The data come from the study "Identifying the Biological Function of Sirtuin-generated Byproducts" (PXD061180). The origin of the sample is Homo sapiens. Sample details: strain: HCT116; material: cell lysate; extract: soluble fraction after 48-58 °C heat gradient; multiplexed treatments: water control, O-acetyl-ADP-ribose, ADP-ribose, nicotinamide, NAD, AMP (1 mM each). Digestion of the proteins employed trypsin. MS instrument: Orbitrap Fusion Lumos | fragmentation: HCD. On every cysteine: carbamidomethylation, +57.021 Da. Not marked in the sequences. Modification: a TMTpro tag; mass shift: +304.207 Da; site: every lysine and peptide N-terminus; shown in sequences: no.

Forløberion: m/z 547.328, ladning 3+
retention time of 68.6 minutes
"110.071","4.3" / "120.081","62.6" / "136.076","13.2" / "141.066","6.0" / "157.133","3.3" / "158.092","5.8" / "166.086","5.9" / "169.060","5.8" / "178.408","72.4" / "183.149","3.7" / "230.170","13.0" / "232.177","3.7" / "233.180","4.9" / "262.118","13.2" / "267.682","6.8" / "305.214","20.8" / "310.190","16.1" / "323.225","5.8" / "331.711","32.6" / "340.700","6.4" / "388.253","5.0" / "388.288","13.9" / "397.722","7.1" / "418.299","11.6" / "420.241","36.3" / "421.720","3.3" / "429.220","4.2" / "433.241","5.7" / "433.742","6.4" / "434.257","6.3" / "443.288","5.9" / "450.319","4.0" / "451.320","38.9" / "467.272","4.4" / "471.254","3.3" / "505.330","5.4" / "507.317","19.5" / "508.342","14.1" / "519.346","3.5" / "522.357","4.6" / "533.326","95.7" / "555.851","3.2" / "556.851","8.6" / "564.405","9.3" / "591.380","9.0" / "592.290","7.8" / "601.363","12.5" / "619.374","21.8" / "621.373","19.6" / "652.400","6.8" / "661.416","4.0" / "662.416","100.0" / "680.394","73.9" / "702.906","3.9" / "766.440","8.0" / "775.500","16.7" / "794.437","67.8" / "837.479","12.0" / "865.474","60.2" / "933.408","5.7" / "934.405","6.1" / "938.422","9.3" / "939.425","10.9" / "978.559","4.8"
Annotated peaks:
y1 +K: 451.320
y2 +G: 508.342
y3 +T[-18.0106]: 591.380
y4 +A: 662.416
y4++: 331.711
y5 +I: 775.500
y5++: 388.253
b1 +D: 420.241
b2 +L: 533.326
b3 +F: 680.394
b4 +N: 794.437
b5 +A: 865.474
b6 +I: 978.559
a2: 505.330
a3: 652.400
a4: 766.440
a5: 837.479
int. T[-18.0106]G: 141.066
int. FN: 262.118
Imm-F: 120.081
whole tag: 305.214
ID: DLFNAIAT[-18.0106]GK, very likely, 90%
PTMs: dehydration on T8
Formula: C63[13C]14H124N14[15N]4O20
Calculated monoisotopic mass: 1638.9590 Da
Bonds covered: 9 of 9
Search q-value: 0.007
Protein match: Catalase (CAT, P04040)
Residues: 264-273
Residues whose order the peaks leave open: none